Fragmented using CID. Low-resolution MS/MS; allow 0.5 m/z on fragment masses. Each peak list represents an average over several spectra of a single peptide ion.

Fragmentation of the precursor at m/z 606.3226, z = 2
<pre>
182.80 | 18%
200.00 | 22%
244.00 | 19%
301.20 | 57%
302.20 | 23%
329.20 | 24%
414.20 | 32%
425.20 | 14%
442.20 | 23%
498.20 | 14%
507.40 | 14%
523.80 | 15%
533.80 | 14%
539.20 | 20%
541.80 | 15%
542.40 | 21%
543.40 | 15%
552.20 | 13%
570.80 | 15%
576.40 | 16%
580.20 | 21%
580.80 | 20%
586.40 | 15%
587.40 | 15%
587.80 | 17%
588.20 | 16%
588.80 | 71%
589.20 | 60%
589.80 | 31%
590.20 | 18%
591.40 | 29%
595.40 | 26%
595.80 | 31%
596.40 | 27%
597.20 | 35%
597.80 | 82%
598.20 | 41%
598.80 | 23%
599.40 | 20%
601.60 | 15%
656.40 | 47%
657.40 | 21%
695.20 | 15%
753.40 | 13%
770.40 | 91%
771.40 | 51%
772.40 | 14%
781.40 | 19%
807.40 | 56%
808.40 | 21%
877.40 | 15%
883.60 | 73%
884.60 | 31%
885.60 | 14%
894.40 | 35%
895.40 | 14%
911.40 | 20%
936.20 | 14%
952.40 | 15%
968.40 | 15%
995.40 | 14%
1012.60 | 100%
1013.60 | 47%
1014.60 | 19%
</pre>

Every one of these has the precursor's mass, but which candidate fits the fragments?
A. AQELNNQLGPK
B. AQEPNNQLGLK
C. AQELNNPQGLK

Result: A, AQELNNQLGPK. Counting the matched b and y ions gives 14 for A, 8 for B and 11 for C.

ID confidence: 0.99
Annotated peaks: b2 = 200.00, y3 or a3 = 301.20, b3 = 329.20, y4 = 414.20, b4-17 = 425.20, b4 = 442.20, b5-17 = 539.20, y5 = 542.40, y10^2 = 570.80, p-18^2 = 597.80, y6 = 656.40, y6 isotope = 657.40, y7-17 = 753.40, y7 = 770.40, y7 isotope = 771.40, b7-17 = 781.40, y8 = 883.60, y8 isotope = 884.60, b8-17 = 894.40, b8-17 isotope = 895.40, b8 = 911.40, b9 = 968.40, y9 = 1012.60, y9 isotope = 1013.60